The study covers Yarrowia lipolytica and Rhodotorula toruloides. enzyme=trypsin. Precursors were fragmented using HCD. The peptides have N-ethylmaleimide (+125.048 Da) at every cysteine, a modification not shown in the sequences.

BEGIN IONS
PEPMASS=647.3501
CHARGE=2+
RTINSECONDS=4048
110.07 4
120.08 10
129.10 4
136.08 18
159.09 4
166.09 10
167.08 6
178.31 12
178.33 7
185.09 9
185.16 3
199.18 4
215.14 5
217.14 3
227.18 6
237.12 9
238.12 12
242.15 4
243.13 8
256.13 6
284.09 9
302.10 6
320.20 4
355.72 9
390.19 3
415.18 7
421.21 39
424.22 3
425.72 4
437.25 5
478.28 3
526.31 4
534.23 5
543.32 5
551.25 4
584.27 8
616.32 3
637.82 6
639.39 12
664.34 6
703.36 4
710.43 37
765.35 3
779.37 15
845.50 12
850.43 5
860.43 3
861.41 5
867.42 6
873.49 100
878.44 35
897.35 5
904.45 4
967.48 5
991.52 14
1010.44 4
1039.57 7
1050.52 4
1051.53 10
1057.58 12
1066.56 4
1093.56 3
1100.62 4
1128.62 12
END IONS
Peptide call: RGAQLIAYPSAF
Confidence in the match: secure, 99%
Modifications: none; Elemental formula: C60H92N16O16; Precursor mass error: -1.6 ppm; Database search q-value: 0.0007; Measured neutral mass: 1292.686 Da; Specificity: one end was not made by the enzyme; Residues the ladder does not order: R1-L5, P9-S10
Peak labels:
y1	166.09
y2	237.12
y4	421.21
y5	584.27
b5	526.31
b6	639.39
b6++	320.20
b7	710.43
b7++	355.72
b8	873.49
b8++	437.25
b10	1057.58
b11	1128.62
y9-H2O	991.52
b10-H2O	1039.57
a8	845.50
a11	1100.62
int PS-H2O	167.08
int PS	185.09
int LI-CO	199.18
int LI	227.18
int PSA-H2O	238.12
int QL	242.15
int PSA	256.13
imm(F)	120.08
imm(Y)	136.08